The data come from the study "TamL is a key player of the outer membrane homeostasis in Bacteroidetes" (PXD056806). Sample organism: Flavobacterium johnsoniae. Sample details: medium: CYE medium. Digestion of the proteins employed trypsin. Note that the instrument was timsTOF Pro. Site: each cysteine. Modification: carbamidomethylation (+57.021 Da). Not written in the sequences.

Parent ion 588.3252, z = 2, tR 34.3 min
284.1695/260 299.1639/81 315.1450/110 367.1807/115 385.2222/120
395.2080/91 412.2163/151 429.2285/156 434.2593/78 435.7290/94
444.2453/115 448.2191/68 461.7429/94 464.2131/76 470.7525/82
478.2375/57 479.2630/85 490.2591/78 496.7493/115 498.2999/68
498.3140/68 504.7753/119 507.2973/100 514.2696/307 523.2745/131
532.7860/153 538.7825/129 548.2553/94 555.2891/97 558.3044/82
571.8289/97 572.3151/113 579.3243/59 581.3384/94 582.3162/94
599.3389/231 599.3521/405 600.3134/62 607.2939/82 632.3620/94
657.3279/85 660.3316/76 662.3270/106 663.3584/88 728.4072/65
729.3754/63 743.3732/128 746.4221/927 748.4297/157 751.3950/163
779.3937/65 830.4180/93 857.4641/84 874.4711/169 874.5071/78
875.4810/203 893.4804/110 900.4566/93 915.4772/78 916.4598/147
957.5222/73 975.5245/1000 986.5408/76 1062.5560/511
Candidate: ISTQFTLTHK
Estimated confidence: firm
Theoretical neutral mass: 1174.6346 Da | Protein match: TonB-dependent receptor, plug (Fjoh_3092, A5FFB9) | Protein positions: 354-363 | Order not fixed by the main ion series: H9-K10
Peak annotations: 284.1695 y2, 385.2222 y3, 412.2163 b4-H2O, 429.2285 y7-NH3++, 464.2131 int(STQF), 479.2630 y8-H2O++, 498.2999 y4, 523.2745 y9-NH3++, 579.3243 precursor-H2O++, 581.3384 y5-H2O, 582.3162 y5-NH3, 599.3521 y5, 660.3316 b6-H2O, 728.4072 y6-H2O, 746.4221 y6, 857.4641 y7-NH3, 874.4711 y7, 957.5222 y8-H2O, 975.5245 y8, 1062.5560 y9